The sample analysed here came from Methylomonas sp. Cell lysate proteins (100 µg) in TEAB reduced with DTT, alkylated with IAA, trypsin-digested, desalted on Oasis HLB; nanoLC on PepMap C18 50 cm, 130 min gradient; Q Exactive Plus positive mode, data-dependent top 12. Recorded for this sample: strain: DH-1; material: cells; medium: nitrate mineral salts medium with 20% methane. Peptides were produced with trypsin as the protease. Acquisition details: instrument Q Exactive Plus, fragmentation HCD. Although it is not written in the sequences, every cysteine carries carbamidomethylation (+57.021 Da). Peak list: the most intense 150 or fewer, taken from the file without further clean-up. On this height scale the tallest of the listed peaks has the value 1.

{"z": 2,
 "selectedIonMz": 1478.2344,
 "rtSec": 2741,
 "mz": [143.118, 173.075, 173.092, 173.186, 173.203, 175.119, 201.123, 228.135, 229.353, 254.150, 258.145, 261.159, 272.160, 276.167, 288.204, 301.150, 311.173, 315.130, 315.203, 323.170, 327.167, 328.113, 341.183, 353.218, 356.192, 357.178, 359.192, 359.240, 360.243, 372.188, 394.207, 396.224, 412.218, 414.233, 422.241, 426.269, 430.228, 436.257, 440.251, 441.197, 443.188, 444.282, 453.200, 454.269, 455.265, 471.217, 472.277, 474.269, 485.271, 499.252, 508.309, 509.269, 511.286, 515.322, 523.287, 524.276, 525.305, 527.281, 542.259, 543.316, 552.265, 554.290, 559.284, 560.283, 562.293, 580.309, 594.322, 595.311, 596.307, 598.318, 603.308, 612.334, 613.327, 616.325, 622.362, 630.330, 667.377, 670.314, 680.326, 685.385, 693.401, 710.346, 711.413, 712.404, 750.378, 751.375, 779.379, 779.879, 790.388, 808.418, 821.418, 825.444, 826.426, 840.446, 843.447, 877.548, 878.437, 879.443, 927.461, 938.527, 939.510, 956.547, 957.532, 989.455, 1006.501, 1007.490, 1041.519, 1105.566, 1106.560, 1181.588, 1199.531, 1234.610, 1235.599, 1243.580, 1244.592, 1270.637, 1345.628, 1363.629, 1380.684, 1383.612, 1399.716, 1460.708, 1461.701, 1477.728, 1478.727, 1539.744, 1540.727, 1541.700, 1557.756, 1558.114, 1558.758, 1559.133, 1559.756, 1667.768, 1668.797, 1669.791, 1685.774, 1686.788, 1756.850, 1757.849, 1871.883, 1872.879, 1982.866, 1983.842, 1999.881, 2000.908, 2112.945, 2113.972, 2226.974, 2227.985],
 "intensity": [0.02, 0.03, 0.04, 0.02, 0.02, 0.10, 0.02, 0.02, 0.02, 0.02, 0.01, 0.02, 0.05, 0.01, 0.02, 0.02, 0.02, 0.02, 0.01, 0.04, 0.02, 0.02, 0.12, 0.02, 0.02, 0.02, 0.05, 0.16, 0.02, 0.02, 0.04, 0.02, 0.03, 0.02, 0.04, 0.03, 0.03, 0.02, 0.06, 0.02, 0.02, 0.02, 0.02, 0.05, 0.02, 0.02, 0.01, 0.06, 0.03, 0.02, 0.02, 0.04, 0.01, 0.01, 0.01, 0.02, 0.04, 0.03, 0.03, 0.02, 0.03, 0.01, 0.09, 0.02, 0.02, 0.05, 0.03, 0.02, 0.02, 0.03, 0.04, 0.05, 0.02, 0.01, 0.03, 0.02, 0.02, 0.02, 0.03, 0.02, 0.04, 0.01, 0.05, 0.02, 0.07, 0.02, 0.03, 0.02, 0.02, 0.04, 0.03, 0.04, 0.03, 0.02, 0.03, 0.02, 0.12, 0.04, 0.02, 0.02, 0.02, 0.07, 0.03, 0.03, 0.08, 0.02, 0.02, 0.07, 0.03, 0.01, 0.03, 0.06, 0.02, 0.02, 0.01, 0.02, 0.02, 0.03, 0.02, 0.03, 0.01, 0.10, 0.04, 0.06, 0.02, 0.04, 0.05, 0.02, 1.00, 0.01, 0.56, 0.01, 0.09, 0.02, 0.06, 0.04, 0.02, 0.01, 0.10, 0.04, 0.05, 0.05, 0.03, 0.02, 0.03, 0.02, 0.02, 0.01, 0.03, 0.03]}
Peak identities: 175.119 [y1 +R] | 288.204 [y2 +I] | 359.240 [y3 +A] | 474.269 [y4 +D] | 603.308 [y5 +E] | 750.378 [y6 +F] | 821.418 [y7 +A] | 878.437 [y8 +G] | 1006.501 [y9 +Q] | 1105.566 [y10 +V] | 1234.610 [y11 +E] | 1363.629 [y12 +E] | 1460.708 [y13 +P] | 1557.756 [y14 +P] | 779.379 [y14^2+] | 1756.850 [y16 +AQ] | 1871.883 [y17 +D] | 272.160 [b3 +TGI] | 359.192 [b4 +S] | 472.277 [b5 +I] | 543.316 [b6 +A] | 843.447 [b9 +SVN] | 956.547 [b10 +L] | 989.455 [y9-NH3] | 1345.628 [y12-H2O] | 1539.744 [y14-H2O] | 1540.727 [y14-NH3] | 1668.797 [y15-NH3] | 254.150 [b3-H2O] | 341.183 [b4-H2O] | 454.269 [b5-H2O] | 525.305 [b6-H2O] | 612.334 [b7-H2O] | 711.413 [b8-H2O] | 825.444 [b9-H2O] | 826.426 [b9-NH3] | 938.527 [b10-H2O] | 939.510 [b10-NH3] | 444.282 [a5] | 515.322 [a6] | 201.123 [internal IS] | 228.135 [internal NL] | 258.145 [internal GIS] | 301.150 [internal SVN] | 315.130 [internal QDA] | 323.170 [internal QPP] | 356.192 [internal NLQ] | 357.178 [internal LQD] | 372.188 [internal ASVN] | 394.207 [internal AQPP] | 414.233 [internal SVNL] | 443.188 [internal QDAQ] | 453.200 [internal PPEE] | 455.265 [internal VNLQ] | 471.217 [internal NLQD] | 552.265 [internal PPEEV] | 680.326 [internal PPEEVQ] | 360.243 [y3 13C] | 751.375 [y6 13C] | 779.879 [y14^2+ 13C] | 879.443 [y8 13C] | 1106.560 [y10 13C] | 1461.701 [y13 13C] | 1558.758 [y14 13C] | 1559.756 [y14 13C2] | 1669.791 [y15-NH3 13C] | 1757.849 [y16 13C] | 1872.879 [y17 13C]
Hits: {"TGISIASVNLQDAQPPEEVQGAFEDAIR": "very strong, 99%"}
Modifications: none; Mass error: -2.7 ppm; Cleavages seen: 22 of 27; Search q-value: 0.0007; Measured neutral mass: 2954.454 Da; Residues whose order the peaks leave open: T1-I3, S7-N9, A13-Q14